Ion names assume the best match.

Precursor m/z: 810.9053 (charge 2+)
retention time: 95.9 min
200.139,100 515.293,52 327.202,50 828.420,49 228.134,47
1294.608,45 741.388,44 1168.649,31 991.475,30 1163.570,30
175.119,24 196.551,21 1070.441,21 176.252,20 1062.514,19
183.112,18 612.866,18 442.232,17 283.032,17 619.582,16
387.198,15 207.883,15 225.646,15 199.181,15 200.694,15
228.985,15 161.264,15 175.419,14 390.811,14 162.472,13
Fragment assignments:
y1	175.119
a2	200.139
b2	228.134
b3	327.202
y3	387.198
y7	741.388
y8	828.420
y9	991.475
y10	1062.514
y11	1163.570
y12	1294.608
Match: NLVMTAYSPLGSPDR
Match confidence: near certain, 99%
Formula: C70H113N19O23S
Cleavages seen: 9 of 14
From protein: alcohol dehydrogenase (NADP(+)) (AKR1A1, A0A671UXD9)
Residues: 238-252
Organism: Sparus aurata
Neutral mass: 1619.796 Da
Order taken from the database: N1-L2, P9-S12, P13-D14

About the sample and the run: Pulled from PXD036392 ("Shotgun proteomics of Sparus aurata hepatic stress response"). The sample was obtained from Sparus aurata. Digestion enzyme: trypsin. Mass spectrometer: Q Exactive.